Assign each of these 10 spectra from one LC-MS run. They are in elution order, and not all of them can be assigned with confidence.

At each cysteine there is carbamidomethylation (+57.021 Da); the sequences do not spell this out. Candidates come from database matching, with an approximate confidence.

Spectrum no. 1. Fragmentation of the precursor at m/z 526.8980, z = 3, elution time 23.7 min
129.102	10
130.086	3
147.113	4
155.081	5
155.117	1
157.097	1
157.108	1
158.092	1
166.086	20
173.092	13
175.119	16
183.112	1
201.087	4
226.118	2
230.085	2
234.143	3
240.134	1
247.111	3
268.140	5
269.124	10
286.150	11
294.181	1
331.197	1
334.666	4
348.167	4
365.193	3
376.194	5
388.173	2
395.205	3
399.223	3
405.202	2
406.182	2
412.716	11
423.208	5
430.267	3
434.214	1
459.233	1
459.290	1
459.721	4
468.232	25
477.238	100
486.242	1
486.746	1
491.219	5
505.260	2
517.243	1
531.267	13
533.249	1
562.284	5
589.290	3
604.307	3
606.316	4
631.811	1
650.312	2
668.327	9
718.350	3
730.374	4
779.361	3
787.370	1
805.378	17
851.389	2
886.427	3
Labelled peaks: 147.113 -> y(1) +K; 234.143 -> y(2) +S; 505.260 -> y(5) +PSS; 562.284 -> y(6) +G; 730.374 -> y(8) +PA; 201.087 -> b(2) +AE; 129.102 -> y(1)-H2O; 130.086 -> y(1)-NH3; 886.427 -> y(10)-H3PO4; 173.092 -> a(2)
Match: AEGSLHSS(+79.97)PAGPSSSK 70%; alternatively AEGSLHS(+79.97)SPAGPSSSK 15%; alternatively AEGS(+79.97)LHSSPAGPSSSK 5%
The peaks do not settle the modification site.
Protein match: Zinc finger CCCH domain-containing protein 4 (Zc3h4, Q6ZPZ3)

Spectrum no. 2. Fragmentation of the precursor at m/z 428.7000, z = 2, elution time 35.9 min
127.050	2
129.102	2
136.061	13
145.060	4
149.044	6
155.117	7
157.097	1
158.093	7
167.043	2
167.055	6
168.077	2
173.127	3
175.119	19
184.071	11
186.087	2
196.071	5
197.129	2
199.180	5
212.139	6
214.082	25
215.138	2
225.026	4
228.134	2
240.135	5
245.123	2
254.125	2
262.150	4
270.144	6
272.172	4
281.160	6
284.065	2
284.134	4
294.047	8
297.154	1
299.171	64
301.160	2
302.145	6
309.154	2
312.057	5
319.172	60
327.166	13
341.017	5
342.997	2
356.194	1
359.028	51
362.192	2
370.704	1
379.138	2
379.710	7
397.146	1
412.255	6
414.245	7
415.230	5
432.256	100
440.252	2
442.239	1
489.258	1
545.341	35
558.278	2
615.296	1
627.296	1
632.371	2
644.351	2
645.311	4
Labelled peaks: 175.119 -> y(1) +R; 262.150 -> y(2) +S; 319.172 -> y(3) +G; 432.256 -> y(4) +I; 545.341 -> y(5) +I; 632.371 -> y(6) +S; 225.026 -> b(2) +S(+79.97)G; 312.057 -> b(3) +S; 158.093 -> y(1)-NH3; 245.123 -> y(2)-NH3; 301.160 -> y(3)-H2O; 302.145 -> y(3)-NH3; 414.245 -> y(4)-H2O; 415.230 -> y(4)-NH3; 127.050 -> b(2)-H3PO4; 214.082 -> b(3)-H3PO4; 294.047 -> b(3)-H2O; 327.166 -> b(4)-H3PO4; 440.252 -> b(5)-H3PO4; 284.065 -> a(3); 379.710 -> precursor-H3PO4 2+; 145.060 -> internal-GS
Match: S(+79.97)GSIIGSR 95%
PTMs: phosphorylation on S1 | Monoisotopic mass: 855.3851 Da | Protein match: Serine/arginine-rich splicing factor 7 (Srsf7, Q8BL97)

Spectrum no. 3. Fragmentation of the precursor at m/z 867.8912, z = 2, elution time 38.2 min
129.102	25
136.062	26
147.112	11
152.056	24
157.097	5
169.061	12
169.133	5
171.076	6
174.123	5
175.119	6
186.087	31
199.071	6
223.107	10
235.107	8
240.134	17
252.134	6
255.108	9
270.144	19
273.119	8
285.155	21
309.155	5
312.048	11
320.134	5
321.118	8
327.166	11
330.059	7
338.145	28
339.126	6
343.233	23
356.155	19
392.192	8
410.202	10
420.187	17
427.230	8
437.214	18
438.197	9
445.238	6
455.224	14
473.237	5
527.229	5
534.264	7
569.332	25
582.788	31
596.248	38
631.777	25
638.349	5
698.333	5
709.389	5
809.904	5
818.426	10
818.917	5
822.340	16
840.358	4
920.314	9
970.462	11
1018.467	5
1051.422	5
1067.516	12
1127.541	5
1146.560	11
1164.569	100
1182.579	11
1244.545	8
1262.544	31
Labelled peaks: 147.112 -> y(1) +K; 343.233 -> y(3) +PV; 569.332 -> y(5) +PE; 1262.544 -> y(11); 631.777 -> y(11) 2+; 186.087 -> b(2) +GQ; 273.119 -> b(3) +S; 473.237 -> b(5) +TV; 129.102 -> y(1)-H2O; 638.349 -> y(6)-H3PO4; 709.389 -> y(7)-H3PO4; 970.462 -> y(9)-H3PO4; 1051.422 -> y(9)-NH3; 1067.516 -> y(10)-H3PO4; 534.264 -> y(10)-H3PO4 2+; 1164.569 -> y(11)-H3PO4; 1244.545 -> y(11)-H2O; 582.788 -> y(11)-H3PO4 2+; 169.061 -> b(2)-NH3; 255.108 -> b(3)-H2O; 356.155 -> b(4)-H2O; 455.224 -> b(5)-H2O; 445.238 -> a(5); 527.229 -> internal-PPCTA
Match: GQSTVPPCTAS(+79.97)PEPVK 99%
PTMs: phosphorylation on S11 | Monoisotopic mass: 1733.7696 Da | Protein match: Microtubule-associated protein 4 (Map4, P27546)

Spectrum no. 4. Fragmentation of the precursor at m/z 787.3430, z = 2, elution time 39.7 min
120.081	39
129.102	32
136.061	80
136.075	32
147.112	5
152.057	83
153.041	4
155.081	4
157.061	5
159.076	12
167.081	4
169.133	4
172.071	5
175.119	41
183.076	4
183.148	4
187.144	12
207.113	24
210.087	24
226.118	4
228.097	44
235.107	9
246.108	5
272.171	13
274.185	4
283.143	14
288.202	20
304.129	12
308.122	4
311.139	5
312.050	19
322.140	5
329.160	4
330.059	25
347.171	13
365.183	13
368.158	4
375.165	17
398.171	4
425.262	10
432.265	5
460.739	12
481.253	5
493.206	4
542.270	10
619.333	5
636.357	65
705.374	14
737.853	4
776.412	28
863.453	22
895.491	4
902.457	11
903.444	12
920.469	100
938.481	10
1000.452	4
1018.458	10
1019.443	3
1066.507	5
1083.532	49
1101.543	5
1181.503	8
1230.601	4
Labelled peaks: 175.119 -> y(1) +R; 288.202 -> y(2) +L; 425.262 -> y(3) +H; 636.357 -> y(5) +PN; 1181.503 -> y(10); 159.076 -> b(2) +AS; 246.108 -> b(3) +S; 619.333 -> y(5)-NH3; 705.374 -> y(6)-H3PO4; 776.412 -> y(7)-H3PO4; 863.453 -> y(8)-H3PO4; 920.469 -> y(9)-H3PO4; 460.739 -> y(9)-H3PO4 2+; 1083.532 -> y(10)-H3PO4; 542.270 -> y(10)-H3PO4 2+; 1230.601 -> y(11)-H3PO4; 228.097 -> b(3)-H2O; 375.165 -> b(4)-H2O; 207.113 -> internal-SF-CO; 235.107 -> internal-SF; 283.143 -> internal-FY-CO; 304.129 -> internal-SSF-H2O; 308.122 -> internal-YGS; 311.139 -> internal-FY; 322.140 -> internal-SSF; 368.158 -> internal-FYG; 398.171 -> internal-SFY; 120.081 -> immonium F; 136.075 -> immonium Y
Match: ASSFYGSAS(+79.97)PNHLR 99%
PTMs: phosphorylation on S9 | Monoisotopic mass: 1572.6722 Da | Protein match: Microcephalin (Mcph1, Q7TT79)

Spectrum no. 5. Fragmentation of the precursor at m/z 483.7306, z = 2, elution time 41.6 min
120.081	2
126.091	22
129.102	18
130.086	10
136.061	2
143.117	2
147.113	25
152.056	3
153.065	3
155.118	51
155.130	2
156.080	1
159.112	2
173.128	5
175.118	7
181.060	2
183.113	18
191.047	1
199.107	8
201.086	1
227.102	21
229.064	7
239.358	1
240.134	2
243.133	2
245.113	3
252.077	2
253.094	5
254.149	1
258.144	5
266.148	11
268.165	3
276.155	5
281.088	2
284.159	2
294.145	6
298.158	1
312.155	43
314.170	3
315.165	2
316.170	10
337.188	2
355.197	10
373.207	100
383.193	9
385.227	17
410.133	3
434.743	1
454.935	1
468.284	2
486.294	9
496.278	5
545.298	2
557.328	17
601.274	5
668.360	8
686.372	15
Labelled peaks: 147.113 -> y(1) +K; 276.155 -> y(2) +E; 373.207 -> y(3) +P; 486.294 -> y(4) +I; 557.328 -> y(5) +A; 686.372 -> y(6) +E; 281.088 -> b(2) +S(+79.97)L; 410.133 -> b(3) +E; 129.102 -> y(1)-H2O; 130.086 -> y(1)-NH3; 258.144 -> y(2)-H2O; 355.197 -> y(3)-H2O; 468.284 -> y(4)-H2O; 668.360 -> y(6)-H2O; 183.113 -> b(2)-H3PO4; 312.155 -> b(3)-H3PO4; 383.193 -> b(4)-H3PO4; 496.278 -> b(5)-H3PO4; 253.094 -> a(2); 434.743 -> precursor-H3PO4 2+; 199.107 -> internal-PE-CO; 201.086 -> internal-EA; 227.102 -> internal-PE; 243.133 -> internal-LE; 314.170 -> internal-LEA
Match: S(+79.97)LEAIPEK 99%
PTMs: phosphorylation on S1 | Monoisotopic mass: 965.4471 Da | Protein match: Inactive phospholipase C-like protein 2 (Plcl2, Q8K394)

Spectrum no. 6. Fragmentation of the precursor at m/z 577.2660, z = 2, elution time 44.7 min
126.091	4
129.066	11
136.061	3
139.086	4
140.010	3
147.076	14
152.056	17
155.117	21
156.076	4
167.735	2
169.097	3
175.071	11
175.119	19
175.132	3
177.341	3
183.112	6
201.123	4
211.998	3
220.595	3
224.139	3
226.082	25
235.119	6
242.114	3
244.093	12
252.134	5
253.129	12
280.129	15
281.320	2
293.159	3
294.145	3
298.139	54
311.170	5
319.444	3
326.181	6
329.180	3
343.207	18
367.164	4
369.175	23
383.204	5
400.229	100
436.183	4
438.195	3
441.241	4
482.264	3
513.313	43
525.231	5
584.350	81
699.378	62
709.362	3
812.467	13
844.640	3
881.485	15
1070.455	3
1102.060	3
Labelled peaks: 175.119 -> y(1) +R; 343.207 -> y(3) +PA; 400.229 -> y(4) +G; 513.313 -> y(5) +L; 584.350 -> y(6) +A; 699.378 -> y(7) +D; 812.467 -> y(8) +L; 175.071 -> b(2) +SS; 326.181 -> y(3)-NH3; 383.204 -> y(4)-NH3; 881.485 -> y(9)-H3PO4; 441.241 -> y(9)-H3PO4 2+; 525.231 -> y(10)-NH3 2+; 244.093 -> b(3)-H3PO4; 147.076 -> a(2); 169.097 -> internal-PA
Match: SSS(+79.97)LDALGPAR 99%
PTMs: phosphorylation on S3 | Monoisotopic mass: 1152.5176 Da | Protein match: Uncharacterized protein C1orf198 homolog (Q8C3W1)

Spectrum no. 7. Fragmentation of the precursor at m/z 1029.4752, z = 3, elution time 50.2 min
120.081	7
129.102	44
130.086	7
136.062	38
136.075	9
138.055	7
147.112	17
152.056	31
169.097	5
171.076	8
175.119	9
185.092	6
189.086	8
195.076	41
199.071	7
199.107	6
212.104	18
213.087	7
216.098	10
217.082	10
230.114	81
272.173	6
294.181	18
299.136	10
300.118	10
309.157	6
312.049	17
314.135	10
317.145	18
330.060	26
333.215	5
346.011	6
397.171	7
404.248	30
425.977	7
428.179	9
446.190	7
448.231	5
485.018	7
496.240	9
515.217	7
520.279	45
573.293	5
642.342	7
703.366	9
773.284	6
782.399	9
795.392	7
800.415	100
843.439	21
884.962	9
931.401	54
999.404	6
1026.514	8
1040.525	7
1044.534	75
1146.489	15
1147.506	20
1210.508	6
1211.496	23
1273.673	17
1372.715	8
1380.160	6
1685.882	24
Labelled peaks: 147.112 -> y(1) +K; 333.215 -> y(3) +SV; 404.248 -> y(4) +A; 703.366 -> y(7) +PSD; 800.415 -> y(8) +P; 1044.534 -> y(10) +PF; 1273.673 -> y(12) +TK; 1685.882 -> y(16); 843.439 -> y(16) 2+; 230.114 -> b(2) +TQ; 317.145 -> b(3) +S; 446.190 -> b(4) +E; 129.102 -> y(1)-H2O; 130.086 -> y(1)-NH3; 782.399 -> y(8)-H2O; 1026.514 -> y(10)-H2O; 884.962 -> y(17)-H3PO4 2+; 1380.160 -> y(26)-H3PO4 2+; 212.104 -> b(2)-H2O; 213.087 -> b(2)-NH3; 299.136 -> b(3)-H2O; 300.118 -> b(3)-NH3; 428.179 -> b(4)-H2O; 515.217 -> b(5)-H2O; 185.092 -> internal-PS; 189.086 -> internal-SE-CO; 199.071 -> internal-SE-H2O; 216.098 -> internal-QS; 217.082 -> internal-SE; 314.135 -> internal-PSE; 397.171 -> internal-PPSD; 642.342 -> internal-PSEVTK; 120.081 -> immonium F
Match: TQSESETQESLT(+79.97)PSEVTKPFPPSDASVK 80%; alternatively TQSESETQES(+79.97)LTPSEVTKPFPPSDASVK 5%
The peaks do not settle the modification site.
Protein match: Ankyrin-2 (Ank2, Q8C8R3)

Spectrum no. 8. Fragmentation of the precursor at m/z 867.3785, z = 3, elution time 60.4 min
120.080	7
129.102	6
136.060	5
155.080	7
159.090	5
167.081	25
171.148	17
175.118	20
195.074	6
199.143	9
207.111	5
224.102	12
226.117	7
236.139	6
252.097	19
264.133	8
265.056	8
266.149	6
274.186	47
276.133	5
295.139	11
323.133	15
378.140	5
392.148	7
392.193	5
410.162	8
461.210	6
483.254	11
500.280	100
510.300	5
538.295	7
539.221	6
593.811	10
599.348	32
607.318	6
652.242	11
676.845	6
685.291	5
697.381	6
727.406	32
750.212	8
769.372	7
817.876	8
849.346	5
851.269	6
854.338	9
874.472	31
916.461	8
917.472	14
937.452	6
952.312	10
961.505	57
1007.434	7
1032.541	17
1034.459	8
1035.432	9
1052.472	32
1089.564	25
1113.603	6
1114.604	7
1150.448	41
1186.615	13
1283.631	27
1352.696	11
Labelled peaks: 175.118 -> y(1) +R; 274.186 -> y(2) +V; 500.280 -> y(4) +PE; 599.348 -> y(5) +V; 727.406 -> y(6) +Q; 874.472 -> y(7) +F; 961.505 -> y(8) +S; 1032.541 -> y(9) +A; 1089.564 -> y(10) +G; 1186.615 -> y(11) +P; 593.811 -> y(11) 2+; 199.143 -> b(2) +VV; 538.295 -> b(5) +TTH; 849.346 -> b(8) +S(+79.97)SG; 1035.432 -> b(9) +W; 1150.448 -> b(10) +D; 483.254 -> y(4)-NH3; 1352.696 -> y(13)-H3PO4; 676.845 -> y(13)-H3PO4 2+; 607.318 -> b(6)-H3PO4; 937.452 -> b(9)-H3PO4; 1052.472 -> b(10)-H3PO4; 171.148 -> a(2); 510.300 -> a(5); 1007.434 -> a(9); 155.080 -> internal-PG; 226.117 -> internal-PGA; 265.056 -> internal-PS(+79.97); 276.133 -> internal-FQ; 120.080 -> immonium F; 159.090 -> immonium W
Match: VVTTHS(+79.97)SGWDPS(+79.97)PGASFQVPEVR 65%; alternatively VVTTHSS(+79.97)GWDPS(+79.97)PGASFQVPEVR 25%
The peaks do not settle the modification site.
Protein match: MAP6 domain-containing protein 1 (Map6d1, Q14BB9)

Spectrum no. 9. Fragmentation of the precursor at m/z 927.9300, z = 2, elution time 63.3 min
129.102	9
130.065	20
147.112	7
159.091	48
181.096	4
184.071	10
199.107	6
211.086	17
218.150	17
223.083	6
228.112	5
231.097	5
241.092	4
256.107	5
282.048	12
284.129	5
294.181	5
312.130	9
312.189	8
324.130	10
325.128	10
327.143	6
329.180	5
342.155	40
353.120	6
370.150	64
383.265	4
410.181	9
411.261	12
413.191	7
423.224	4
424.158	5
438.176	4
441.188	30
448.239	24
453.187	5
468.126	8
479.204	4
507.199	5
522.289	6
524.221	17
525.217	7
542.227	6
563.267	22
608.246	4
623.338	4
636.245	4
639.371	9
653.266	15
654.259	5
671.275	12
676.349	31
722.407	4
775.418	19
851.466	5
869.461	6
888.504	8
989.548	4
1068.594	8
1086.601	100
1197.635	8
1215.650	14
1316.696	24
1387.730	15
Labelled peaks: 147.112 -> y(1) +K; 218.150 -> y(2) +A; 448.239 -> y(4) +TE; 563.267 -> y(5) +D; 676.349 -> y(6) +L; 775.418 -> y(7) +V; 888.504 -> y(8) +L; 989.548 -> y(9) +T; 1086.601 -> y(10) +P; 1215.650 -> y(11) +E; 1316.696 -> y(12) +T; 1387.730 -> y(13) +A; 282.048 -> b(2) +NS(+79.97); 468.126 -> b(3) +W; 129.102 -> y(1)-H2O; 329.180 -> y(3)-H2O; 1068.594 -> y(10)-H2O; 1197.635 -> y(11)-H2O; 184.071 -> b(2)-H3PO4; 370.150 -> b(3)-H3PO4; 441.188 -> b(4)-H3PO4; 671.275 -> b(6)-H3PO4; 181.096 -> internal-PT-H2O; 199.107 -> internal-PT; 231.097 -> internal-TE; 294.181 -> internal-PTL-H2O; 312.189 -> internal-PTL; 411.261 -> internal-PTLV; 639.371 -> internal-PTLVLD; 159.091 -> immonium W
Match: NS(+79.97)WATEPTLVLDTEAK 99%
PTMs: phosphorylation on S2 | Monoisotopic mass: 1853.8448 Da | Protein match: Apolipoprotein B receptor (Apobr, Q8VBT6)

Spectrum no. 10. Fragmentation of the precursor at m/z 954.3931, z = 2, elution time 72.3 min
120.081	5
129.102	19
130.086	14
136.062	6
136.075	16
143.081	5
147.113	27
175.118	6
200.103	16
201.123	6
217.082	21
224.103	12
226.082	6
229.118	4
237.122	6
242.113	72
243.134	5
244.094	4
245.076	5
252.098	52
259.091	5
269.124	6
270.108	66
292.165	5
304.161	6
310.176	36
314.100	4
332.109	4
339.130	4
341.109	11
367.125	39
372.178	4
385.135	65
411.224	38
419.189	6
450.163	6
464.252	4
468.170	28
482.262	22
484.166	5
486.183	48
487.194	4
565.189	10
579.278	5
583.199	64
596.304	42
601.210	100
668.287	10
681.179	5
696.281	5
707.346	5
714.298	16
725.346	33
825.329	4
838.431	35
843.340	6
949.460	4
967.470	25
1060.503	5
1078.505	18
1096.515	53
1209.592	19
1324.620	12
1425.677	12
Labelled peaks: 147.113 -> y(1) +K; 310.176 -> y(2) +Y; 411.224 -> y(3) +T; 482.262 -> y(4) +A; 596.304 -> y(5) +N; 725.346 -> y(6) +E; 838.431 -> y(7) +L; 967.470 -> y(8) +E; 1096.515 -> y(9) +E; 1209.592 -> y(10) +I; 1324.620 -> y(11) +D; 1425.677 -> y(12) +T; 129.102 -> y(1)-H2O; 130.086 -> y(1)-NH3; 292.165 -> y(2)-H2O; 464.252 -> y(4)-H2O; 579.278 -> y(5)-NH3; 949.460 -> y(8)-H2O; 1078.505 -> y(9)-H2O; 270.108 -> b(3)-H3PO4; 385.135 -> b(4)-H3PO4; 486.183 -> b(5)-H3PO4; 601.210 -> b(6)-H3PO4; 681.179 -> b(6)-H2O; 714.298 -> b(7)-H3PO4; 843.340 -> b(8)-H3PO4; 201.123 -> internal-DI-CO; 217.082 -> internal-TD; 226.082 -> internal-EN-H2O; 229.118 -> internal-DI; 243.134 -> internal-IE; 244.094 -> internal-EN; 259.091 -> internal-EE; 314.100 -> internal-DTD-H2O; 332.109 -> internal-DTD; 372.178 -> internal-IEE; 136.075 -> immonium Y
Match: (+42.01)-GS(+79.97)TDTDIEELENATYK 65%; alternatively (+42.01)-GST(+79.97)DTDIEELENATYK 35%
The peaks do not settle the modification site.
Protein match: Dual specificity calcium/calmodulin-dependent 3',5'-cyclic nucleotide phosphodiesterase 1A (Pde1a, Q61481)

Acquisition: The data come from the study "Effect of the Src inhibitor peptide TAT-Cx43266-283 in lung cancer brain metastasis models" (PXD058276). The sample comes from Mus musculus. Recorded for this sample: extract: phosphopeptides (titanium dioxide enrichment). Proteolytic enzyme: trypsin. Source instrument: Q Exactive.